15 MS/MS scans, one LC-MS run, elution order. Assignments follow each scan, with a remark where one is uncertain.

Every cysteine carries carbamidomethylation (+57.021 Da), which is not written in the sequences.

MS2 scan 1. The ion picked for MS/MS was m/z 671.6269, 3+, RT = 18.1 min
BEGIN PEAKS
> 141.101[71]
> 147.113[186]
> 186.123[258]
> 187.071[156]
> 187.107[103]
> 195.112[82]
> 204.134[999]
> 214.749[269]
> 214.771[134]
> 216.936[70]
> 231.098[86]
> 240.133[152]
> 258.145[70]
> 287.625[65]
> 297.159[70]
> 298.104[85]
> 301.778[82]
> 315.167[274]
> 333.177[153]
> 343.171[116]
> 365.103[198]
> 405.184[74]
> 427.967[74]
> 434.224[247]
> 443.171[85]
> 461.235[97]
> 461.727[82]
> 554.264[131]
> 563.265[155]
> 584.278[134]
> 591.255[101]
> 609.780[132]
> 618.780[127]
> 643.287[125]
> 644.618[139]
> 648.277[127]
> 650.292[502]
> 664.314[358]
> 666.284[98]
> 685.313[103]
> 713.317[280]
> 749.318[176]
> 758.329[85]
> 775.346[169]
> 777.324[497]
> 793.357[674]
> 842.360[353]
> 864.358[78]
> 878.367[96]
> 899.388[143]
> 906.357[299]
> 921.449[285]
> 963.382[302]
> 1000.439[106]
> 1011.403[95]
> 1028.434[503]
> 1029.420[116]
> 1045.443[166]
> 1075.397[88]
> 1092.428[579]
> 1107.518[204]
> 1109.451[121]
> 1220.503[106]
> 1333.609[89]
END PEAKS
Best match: RGEM(+15.99)TGEEGEKETETEGK, probability 99%
Error: -2.6 ppm
Fragment annotation: 147.113 y1, 204.134 y2, 333.177 y3, 434.224 y4, 563.265 y5, 664.314 y6, 793.357 y7, 921.449 y8, 461.235 y8²⁺, 1107.518 y10, 554.264 y10²⁺, 618.780 y11²⁺, 343.171 b3, 591.255 b5, 648.277 b6, 777.324 b7, 906.357 b8, 963.382 b9, 1092.428 b10, 1220.503 b11, 186.123 y2-H2O, 187.107 y2-NH3, 315.167 y3-H2O, 775.346 y7-H2O, 609.780 y11-H2O²⁺, 584.278 b6-CH4SO, 713.317 b7-CH4SO, 842.360 b8-CH4SO, 899.388 b9-CH4SO, 1028.434 b10-CH4SO, 1075.397 b10-NH3, 666.284 b12-H2O²⁺, 878.367 a8, 650.292 prec-CH4SO³⁺, 187.071 internal-GE, 231.098 internal-ET, 240.133 internal-EK-H2O, 258.145 internal-EK

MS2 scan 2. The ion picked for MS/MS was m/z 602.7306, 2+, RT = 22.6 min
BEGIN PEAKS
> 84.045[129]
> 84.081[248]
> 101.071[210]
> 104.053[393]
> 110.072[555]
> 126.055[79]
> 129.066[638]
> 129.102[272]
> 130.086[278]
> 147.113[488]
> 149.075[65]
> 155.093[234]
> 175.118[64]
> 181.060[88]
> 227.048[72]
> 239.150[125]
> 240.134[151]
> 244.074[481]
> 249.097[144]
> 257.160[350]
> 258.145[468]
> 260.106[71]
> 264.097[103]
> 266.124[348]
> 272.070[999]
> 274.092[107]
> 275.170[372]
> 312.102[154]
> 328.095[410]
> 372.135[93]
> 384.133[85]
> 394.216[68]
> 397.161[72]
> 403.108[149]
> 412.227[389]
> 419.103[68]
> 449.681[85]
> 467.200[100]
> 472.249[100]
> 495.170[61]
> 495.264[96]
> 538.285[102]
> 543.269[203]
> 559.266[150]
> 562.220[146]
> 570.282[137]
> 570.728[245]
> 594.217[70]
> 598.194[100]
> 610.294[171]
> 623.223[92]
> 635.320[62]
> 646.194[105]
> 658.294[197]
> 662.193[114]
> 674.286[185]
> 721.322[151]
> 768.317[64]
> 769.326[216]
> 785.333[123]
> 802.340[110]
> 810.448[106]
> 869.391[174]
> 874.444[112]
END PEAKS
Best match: (-17.03)-QCM(+15.99)QDMHQK, probability 75%; (-17.03)-QCMQDM(+15.99)HQK, probability 25%
The fragments leave the site open.
Fragment annotation under the best match: 147.113 y1, 275.170 y2, 412.227 y3, 543.269 y4, 658.294 y5, 467.200 y7²⁺, 272.070 b2, 419.103 b3, 662.193 b5, 129.102 y1-H2O, 130.086 y1-NH3, 257.160 y2-H2O, 258.145 y2-NH3, 394.216 y3-H2O, 769.326 y6-NH3, 869.391 y7-CH4SO, 598.194 b5-CH4SO, 84.045 a1, 244.074 a2, 570.728 prec-CH4SO²⁺, 594.217 prec-NH3²⁺, 266.124 internal-HQ, 384.133 internal-DMH, 397.161 internal-MHQ, 84.081 Imm-K-NH3, 101.071 Imm-Q, 104.053 Imm-M, 110.072 Imm-H

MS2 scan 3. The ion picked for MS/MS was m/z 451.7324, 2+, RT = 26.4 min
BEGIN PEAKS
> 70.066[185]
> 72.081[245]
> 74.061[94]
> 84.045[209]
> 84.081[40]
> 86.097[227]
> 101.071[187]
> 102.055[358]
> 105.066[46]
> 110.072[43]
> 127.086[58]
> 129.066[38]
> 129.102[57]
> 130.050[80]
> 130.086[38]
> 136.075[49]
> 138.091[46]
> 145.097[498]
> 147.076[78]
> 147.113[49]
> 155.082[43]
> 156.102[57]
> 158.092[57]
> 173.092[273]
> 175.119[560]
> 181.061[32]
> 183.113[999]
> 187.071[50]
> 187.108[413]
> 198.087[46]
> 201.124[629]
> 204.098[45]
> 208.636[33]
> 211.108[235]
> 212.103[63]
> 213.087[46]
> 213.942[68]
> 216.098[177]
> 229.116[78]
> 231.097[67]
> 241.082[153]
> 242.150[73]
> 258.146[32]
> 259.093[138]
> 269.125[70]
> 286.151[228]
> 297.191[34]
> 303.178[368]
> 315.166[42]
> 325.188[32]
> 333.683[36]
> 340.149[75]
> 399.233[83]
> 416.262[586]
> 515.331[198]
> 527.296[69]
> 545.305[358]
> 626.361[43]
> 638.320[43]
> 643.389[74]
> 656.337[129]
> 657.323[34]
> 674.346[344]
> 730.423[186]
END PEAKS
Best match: EVEELQR, probability 98%
Error: -0.3 ppm
Fragment annotation: 175.119 y1, 303.178 y2, 416.262 y3, 545.305 y4, 674.346 y5, 229.116 b2, 158.092 y1-NH3, 286.151 y2-NH3, 399.233 y3-NH3, 527.296 y4-H2O, 656.337 y5-H2O, 657.323 y5-NH3, 211.108 b2-H2O, 340.149 b3-H2O, 102.055 a1, 201.124 a2, 231.097 internal-EE-CO, 241.082 internal-EE-H2O, 242.150 internal-LQ, 259.093 internal-EE, 72.081 Imm-V, 84.045 Imm-E-H2O, 86.097 Imm-L/I, 101.071 Imm-Q

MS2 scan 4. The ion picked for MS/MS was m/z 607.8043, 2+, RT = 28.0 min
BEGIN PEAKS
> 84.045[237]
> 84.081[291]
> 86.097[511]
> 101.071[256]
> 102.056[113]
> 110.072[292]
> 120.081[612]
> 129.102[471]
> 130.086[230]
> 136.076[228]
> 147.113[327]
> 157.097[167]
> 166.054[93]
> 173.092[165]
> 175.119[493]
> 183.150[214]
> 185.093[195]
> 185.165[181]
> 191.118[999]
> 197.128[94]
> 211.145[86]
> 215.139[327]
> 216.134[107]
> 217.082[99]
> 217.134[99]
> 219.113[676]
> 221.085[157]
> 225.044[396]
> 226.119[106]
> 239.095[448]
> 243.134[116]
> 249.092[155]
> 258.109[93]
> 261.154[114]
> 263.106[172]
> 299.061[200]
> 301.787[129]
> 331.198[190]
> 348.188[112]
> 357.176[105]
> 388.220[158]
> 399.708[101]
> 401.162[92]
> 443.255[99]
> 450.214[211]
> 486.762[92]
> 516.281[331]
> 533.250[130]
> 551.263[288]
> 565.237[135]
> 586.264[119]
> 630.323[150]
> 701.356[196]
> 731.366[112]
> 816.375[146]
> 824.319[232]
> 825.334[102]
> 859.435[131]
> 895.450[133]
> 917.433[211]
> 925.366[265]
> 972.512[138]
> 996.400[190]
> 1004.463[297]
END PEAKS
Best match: IPSTDANPASGGK, probability 99%
Error: +0.1 ppm
Fragment annotation: 147.113 y1, 261.154 y3, 348.188 y4, 516.281 y6, 630.323 y7, 701.356 y8, 816.375 y9, 917.433 y10, 1004.463 y11, 551.263 y12²⁺, 211.145 b2, 129.102 y1-H2O, 130.086 y1-NH3, 450.214 y10-H2O²⁺, 183.150 a2, 84.081 Imm-K-NH3, 86.097 Imm-L/I

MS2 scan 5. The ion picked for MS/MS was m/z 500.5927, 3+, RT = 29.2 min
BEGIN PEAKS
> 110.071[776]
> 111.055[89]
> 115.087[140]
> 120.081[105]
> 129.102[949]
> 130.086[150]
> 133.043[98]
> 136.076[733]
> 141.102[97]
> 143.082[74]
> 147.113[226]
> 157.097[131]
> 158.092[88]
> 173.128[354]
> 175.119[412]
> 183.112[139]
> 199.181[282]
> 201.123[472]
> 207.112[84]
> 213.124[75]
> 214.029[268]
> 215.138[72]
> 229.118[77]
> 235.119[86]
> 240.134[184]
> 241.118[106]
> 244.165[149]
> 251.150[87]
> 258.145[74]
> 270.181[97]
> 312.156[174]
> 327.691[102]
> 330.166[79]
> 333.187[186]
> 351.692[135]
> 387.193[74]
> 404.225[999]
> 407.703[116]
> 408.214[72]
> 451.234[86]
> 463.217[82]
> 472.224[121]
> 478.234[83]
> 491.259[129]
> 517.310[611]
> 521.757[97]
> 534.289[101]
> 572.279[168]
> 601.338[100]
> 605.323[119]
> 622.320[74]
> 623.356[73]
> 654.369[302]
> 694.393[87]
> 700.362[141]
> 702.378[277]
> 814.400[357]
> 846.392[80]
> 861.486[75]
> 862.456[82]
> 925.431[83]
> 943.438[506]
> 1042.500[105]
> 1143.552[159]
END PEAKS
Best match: KEVTVECHIAGTR, probability 99%
Error: +0.0 ppm
Fragment annotation: 175.119 y1, 333.187 y3, 404.225 y4, 517.310 y5, 654.369 y6, 327.691 y6²⁺, 814.400 y7, 407.703 y7²⁺, 943.438 y8, 472.224 y8²⁺, 1042.500 y9, 521.757 y9²⁺, 1143.552 y10, 572.279 y10²⁺, 258.145 b2, 846.392 b7, 158.092 y1-NH3, 387.193 y4-NH3, 925.431 y8-H2O, 463.217 y8-H2O²⁺, 240.134 b2-H2O, 241.118 b2-NH3, 173.128 internal-VT-CO, 183.112 internal-VT-H2O, 201.123 internal-VT, 229.118 internal-EV, 251.150 internal-HI, 312.156 internal-EVT-H2O, 330.166 internal-EVT, 110.071 Imm-H, 133.043 Imm-C(cam)

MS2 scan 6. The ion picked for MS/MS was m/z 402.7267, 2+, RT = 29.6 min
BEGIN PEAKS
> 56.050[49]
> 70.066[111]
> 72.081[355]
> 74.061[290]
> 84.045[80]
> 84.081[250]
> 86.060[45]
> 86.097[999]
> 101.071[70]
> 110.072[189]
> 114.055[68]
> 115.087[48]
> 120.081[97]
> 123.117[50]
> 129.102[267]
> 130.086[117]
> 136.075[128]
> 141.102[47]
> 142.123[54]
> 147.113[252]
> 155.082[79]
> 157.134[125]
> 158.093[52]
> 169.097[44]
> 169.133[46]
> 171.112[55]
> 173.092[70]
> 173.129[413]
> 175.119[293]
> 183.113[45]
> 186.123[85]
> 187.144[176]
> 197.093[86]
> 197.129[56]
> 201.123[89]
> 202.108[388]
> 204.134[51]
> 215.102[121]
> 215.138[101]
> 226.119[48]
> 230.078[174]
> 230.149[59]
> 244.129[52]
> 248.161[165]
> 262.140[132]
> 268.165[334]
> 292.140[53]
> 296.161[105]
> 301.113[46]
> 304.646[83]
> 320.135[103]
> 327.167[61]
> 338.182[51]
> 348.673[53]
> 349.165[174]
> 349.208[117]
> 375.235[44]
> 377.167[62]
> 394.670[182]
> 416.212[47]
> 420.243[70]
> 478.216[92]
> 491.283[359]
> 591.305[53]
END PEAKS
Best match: (+42.01)-ATVAATTK, probability 99%
Error: -0.0 ppm
Fragment annotation: 147.113 y1, 248.161 y2, 349.208 y3, 420.243 y4, 491.283 y5, 114.055 b1, 215.102 b2, 129.102 y1-H2O, 130.086 y1-NH3, 230.149 y2-H2O, 197.093 b2-H2O, 296.161 b3-H2O, 86.060 a1, 226.119 internal-AAT-H2O, 244.129 internal-AAT, 72.081 Imm-V, 74.061 Imm-T, 84.081 Imm-K-NH3

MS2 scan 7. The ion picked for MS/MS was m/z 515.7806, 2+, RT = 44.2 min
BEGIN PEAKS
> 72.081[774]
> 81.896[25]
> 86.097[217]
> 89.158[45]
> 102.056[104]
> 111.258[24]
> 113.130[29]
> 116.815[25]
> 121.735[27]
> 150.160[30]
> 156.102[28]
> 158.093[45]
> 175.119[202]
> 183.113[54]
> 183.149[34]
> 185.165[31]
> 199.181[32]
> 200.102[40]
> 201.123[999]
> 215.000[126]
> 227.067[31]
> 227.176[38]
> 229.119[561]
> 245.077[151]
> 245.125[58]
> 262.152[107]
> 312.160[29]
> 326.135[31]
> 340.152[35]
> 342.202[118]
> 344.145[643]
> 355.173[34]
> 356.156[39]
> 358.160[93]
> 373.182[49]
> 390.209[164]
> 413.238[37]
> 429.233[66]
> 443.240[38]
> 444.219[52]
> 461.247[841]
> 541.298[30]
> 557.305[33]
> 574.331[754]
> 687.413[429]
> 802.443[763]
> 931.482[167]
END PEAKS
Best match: VEDLLAQSR, probability 99%
Error: +1.1 ppm
Fragment annotation: 175.119 y1, 262.152 y2, 390.209 y3, 461.247 y4, 574.331 y5, 687.413 y6, 802.443 y7, 931.482 y8, 229.119 b2, 344.145 b3, 158.093 y1-NH3, 245.125 y2-NH3, 373.182 y3-NH3, 443.240 y4-H2O, 444.219 y4-NH3, 557.305 y5-NH3, 326.135 b3-H2O, 201.123 a2, 199.181 internal-LL-CO, 200.102 internal-AQ, 227.067 internal-ED-H2O, 227.176 internal-LL, 245.077 internal-ED, 340.152 internal-EDL-H2O, 342.202 internal-DLL, 358.160 internal-EDL, 413.238 internal-DLLA, 72.081 Imm-V, 86.097 Imm-L/I, 102.056 Imm-E

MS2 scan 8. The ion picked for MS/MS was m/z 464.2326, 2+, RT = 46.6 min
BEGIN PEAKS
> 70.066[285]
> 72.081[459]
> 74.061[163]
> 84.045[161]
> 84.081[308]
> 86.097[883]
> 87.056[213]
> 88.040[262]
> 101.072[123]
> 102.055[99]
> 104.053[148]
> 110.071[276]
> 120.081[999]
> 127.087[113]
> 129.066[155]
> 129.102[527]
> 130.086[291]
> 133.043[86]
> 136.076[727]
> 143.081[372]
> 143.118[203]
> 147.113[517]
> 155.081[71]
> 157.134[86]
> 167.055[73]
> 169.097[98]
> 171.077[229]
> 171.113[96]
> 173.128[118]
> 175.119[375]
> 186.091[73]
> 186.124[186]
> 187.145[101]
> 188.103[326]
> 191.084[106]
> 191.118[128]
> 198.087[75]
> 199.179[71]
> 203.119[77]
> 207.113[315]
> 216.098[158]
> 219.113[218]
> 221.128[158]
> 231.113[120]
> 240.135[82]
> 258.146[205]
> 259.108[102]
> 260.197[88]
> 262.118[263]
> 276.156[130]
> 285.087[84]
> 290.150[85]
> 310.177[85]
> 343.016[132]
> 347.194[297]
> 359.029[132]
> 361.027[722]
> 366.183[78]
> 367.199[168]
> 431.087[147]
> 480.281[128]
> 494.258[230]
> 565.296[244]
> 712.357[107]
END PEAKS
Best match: NTFAFAEK, probability 99%
Error: +0.9 ppm
Fragment annotation: 147.113 y1, 276.156 y2, 347.194 y3, 494.258 y4, 565.296 y5, 712.357 y6, 216.098 b2, 129.102 y1-H2O, 130.086 y1-NH3, 258.146 y2-H2O, 198.087 b2-H2O, 87.056 a1, 188.103 a2, 290.150 internal-AFA, 366.183 internal-FAF, 74.061 Imm-T, 84.045 Imm-E-H2O, 84.081 Imm-K-NH3, 102.055 Imm-E, 120.081 Imm-F

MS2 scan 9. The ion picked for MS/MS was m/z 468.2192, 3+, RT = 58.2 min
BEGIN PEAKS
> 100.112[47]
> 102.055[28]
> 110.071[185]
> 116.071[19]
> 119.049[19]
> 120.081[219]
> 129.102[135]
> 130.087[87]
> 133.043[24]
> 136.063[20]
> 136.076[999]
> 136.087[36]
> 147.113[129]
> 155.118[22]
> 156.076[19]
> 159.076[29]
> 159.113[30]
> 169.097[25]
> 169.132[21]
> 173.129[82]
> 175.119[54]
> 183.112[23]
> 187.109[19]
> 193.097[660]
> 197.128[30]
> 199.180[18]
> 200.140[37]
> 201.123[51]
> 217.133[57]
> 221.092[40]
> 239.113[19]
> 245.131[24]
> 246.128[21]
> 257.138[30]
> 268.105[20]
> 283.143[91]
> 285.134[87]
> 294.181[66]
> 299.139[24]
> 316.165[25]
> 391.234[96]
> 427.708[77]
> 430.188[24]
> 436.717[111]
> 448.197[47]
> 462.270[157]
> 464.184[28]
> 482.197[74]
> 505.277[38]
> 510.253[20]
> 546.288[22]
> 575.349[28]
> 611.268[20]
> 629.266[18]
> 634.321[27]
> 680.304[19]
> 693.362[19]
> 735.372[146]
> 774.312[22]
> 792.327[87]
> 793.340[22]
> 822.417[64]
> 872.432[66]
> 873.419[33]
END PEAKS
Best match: GYYFHTENPFK, probability 99%
Error: +0.3 ppm
Fragment annotation: 147.113 y1, 294.181 y2, 391.234 y3, 505.277 y4, 634.321 y5, 735.372 y6, 872.432 y7, 436.717 y7²⁺, 510.253 y8²⁺, 221.092 b2, 129.102 y1-H2O, 130.087 y1-NH3, 427.708 y7-H2O²⁺, 193.097 a2, 217.133 internal-PF-CO, 239.113 internal-HT, 245.131 internal-PF, 257.138 internal-FH-CO, 285.134 internal-FH, 448.197 internal-YFH, 482.197 internal-HTEN, 102.055 Imm-E, 110.071 Imm-H, 120.081 Imm-F, 136.076 Imm-Y

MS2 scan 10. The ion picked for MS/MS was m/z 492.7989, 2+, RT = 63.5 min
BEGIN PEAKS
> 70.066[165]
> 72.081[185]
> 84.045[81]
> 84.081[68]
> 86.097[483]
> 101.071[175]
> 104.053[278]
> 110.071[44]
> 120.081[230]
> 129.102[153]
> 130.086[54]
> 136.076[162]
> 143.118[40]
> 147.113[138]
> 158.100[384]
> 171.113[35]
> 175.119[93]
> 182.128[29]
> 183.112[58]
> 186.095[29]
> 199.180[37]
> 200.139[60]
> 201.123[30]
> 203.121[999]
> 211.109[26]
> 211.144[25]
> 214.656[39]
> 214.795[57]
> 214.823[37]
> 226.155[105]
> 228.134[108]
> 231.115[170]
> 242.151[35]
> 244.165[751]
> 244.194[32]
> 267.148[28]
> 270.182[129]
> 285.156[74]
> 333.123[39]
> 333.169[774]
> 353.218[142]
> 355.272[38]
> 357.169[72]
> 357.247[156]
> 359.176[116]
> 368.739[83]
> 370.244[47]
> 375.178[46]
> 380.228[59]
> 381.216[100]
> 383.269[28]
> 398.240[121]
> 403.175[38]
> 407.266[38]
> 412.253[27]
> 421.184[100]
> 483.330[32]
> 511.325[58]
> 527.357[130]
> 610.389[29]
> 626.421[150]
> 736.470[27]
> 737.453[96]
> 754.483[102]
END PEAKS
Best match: MVQVGLLPK, probability 99%
Error: -0.5 ppm
Fragment annotation: 147.113 y1, 244.165 y2, 357.247 y3, 527.357 y5, 626.421 y6, 754.483 y7, 231.115 b2, 359.176 b3, 129.102 y1-H2O, 130.086 y1-NH3, 226.155 y2-H2O, 737.453 y7-NH3, 203.121 a2, 143.118 internal-GL-CO, 171.113 internal-GL, 200.139 internal-VQ-CO, 211.144 internal-LP, 228.134 internal-VQ, 270.182 internal-VGL, 285.156 internal-QVG, 398.240 internal-QVGL, 70.066 Imm-P, 72.081 Imm-V, 84.045 Imm-Q-NH3, 84.081 Imm-K-NH3, 86.097 Imm-L/I, 101.071 Imm-Q, 104.053 Imm-M

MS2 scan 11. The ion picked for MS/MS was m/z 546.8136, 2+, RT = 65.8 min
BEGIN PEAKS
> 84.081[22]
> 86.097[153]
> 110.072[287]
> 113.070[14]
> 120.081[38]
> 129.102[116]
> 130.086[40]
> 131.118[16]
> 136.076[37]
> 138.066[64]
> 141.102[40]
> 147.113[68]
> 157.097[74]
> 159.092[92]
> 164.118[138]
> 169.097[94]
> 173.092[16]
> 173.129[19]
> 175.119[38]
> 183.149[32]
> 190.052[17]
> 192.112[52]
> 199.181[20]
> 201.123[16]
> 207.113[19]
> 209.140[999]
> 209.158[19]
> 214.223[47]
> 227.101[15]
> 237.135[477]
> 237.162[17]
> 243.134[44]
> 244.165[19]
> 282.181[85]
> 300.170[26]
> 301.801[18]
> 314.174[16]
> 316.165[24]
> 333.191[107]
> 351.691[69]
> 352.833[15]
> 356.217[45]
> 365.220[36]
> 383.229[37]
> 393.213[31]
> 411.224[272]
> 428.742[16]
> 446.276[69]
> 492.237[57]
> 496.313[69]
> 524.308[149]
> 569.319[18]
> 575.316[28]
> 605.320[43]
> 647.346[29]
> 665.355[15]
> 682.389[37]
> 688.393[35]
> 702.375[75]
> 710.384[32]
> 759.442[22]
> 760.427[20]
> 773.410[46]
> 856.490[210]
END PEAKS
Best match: HVPALELWK, probability 99%
Error: -0.1 ppm
Fragment annotation: 147.113 y1, 333.191 y2, 446.276 y3, 575.316 y4, 688.393 y5, 759.442 y6, 856.490 y7, 428.742 y7²⁺, 237.135 b2, 647.346 b6, 760.427 b7, 129.102 y1-H2O, 130.086 y1-NH3, 316.165 y2-NH3, 209.140 a2, 141.102 internal-PA-CO, 169.097 internal-PA, 243.134 internal-LE, 282.181 internal-PAL, 300.170 internal-LW, 356.217 internal-LEL, 411.224 internal-PALE, 524.308 internal-PALEL, 710.384 internal-PALELW, 84.081 Imm-K-NH3, 86.097 Imm-L/I, 110.072 Imm-H, 159.092 Imm-W

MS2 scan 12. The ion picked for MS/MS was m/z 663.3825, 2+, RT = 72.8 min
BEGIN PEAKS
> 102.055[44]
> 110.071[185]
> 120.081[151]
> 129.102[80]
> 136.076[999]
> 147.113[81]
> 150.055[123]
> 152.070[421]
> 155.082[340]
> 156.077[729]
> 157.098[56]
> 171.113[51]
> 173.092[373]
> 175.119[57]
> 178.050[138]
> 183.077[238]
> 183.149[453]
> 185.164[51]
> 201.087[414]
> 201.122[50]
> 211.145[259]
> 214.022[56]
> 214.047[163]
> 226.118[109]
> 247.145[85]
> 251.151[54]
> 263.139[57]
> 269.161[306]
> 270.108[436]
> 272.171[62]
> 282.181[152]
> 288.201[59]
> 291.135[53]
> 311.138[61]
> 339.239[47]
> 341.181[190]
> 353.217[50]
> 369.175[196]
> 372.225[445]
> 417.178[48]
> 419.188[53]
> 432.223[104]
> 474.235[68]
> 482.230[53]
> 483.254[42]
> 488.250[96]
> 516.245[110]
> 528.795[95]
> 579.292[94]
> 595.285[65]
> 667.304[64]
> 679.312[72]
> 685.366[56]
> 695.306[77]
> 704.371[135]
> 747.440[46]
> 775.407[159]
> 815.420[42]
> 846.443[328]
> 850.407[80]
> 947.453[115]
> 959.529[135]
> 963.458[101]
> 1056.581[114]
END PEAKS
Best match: VGLPLAAGFQPQK, probability 99%
Error: +0.1 ppm
Fragment annotation: 147.113 y1, 372.225 y3, 704.371 y6, 775.407 y7, 846.443 y8, 959.529 y9, 1056.581 y10, 528.795 y10²⁺, 157.098 b2, 483.254 y4-NH3, 129.102 a2, 120.081 Imm-F

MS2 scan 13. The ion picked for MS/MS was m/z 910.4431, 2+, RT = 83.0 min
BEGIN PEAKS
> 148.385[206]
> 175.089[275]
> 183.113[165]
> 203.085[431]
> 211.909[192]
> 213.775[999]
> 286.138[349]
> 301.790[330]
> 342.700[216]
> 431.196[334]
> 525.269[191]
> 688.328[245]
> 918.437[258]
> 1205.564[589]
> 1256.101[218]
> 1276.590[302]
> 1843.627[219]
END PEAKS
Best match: MALDLASLSTEYSQYK, probability 90%
Error: +0.4 ppm
Fragment annotation: 525.269 y4, 688.328 y5, 918.437 y7, 1205.564 y10, 1276.590 y11, 203.085 b2, 431.196 b4, 175.089 a2

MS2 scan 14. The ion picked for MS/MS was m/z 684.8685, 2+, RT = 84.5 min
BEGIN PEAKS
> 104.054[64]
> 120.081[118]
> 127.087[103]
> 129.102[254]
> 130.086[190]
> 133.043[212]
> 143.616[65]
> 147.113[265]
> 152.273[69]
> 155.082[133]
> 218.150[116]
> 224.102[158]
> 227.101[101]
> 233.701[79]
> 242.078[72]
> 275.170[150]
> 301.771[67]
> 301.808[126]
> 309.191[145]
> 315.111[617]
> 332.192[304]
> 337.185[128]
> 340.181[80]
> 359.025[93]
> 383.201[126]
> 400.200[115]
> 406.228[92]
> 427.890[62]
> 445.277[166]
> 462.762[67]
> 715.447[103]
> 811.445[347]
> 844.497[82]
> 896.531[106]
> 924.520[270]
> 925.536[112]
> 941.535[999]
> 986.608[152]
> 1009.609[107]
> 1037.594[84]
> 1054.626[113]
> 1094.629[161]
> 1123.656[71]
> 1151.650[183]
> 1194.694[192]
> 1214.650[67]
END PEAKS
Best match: GPCLPELLSNIR, probability 90%
Error: -0.5 ppm
Fragment annotation: 715.447 y6, 844.497 y7, 941.535 y8, 1054.626 y9, 1214.650 y10, 155.082 b2, 315.111 b3, 924.520 y8-NH3, 462.762 y8-NH3²⁺, 1037.594 y9-NH3, 127.087 a2, 133.043 Imm-C(cam)

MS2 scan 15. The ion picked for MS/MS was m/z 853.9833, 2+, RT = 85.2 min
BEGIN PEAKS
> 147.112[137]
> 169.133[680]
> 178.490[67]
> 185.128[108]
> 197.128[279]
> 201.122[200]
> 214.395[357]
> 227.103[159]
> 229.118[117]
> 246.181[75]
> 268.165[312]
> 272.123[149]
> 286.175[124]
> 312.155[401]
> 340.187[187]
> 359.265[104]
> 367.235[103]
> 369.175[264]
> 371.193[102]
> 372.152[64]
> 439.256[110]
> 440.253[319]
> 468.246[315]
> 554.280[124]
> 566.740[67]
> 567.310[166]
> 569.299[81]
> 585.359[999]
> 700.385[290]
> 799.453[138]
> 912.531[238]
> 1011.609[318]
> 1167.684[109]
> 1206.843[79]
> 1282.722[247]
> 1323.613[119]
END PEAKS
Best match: VEPVDGVVLVDPELVK, probability 99%
Error: +1.1 ppm
Fragment annotation: 147.112 y1, 246.181 y2, 359.265 y3, 585.359 y5, 700.385 y6, 799.453 y7, 912.531 y8, 1011.609 y9, 1167.684 y11, 1282.722 y12, 229.118 b2, 201.122 a2, 272.123 internal-VDG, 312.155 internal-PVD, 340.187 internal-PEL, 369.175 internal-PVDG, 371.193 internal-VDGV, 439.256 internal-PELV, 468.246 internal-PVDGV, 567.310 internal-PVDGVV

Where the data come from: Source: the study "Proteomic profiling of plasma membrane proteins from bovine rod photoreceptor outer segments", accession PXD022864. The study covers Bos taurus and Mus musculus. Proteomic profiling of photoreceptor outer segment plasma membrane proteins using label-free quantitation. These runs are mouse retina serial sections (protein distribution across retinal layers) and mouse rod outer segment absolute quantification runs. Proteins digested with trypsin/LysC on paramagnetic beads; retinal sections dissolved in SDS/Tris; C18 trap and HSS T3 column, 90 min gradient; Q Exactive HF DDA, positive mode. Recorded for this sample: material: retina serial section; section number: 3. Proteolytic enzyme: trypsin. Mass spectrometer Q Exactive HF, fragmentation HCD.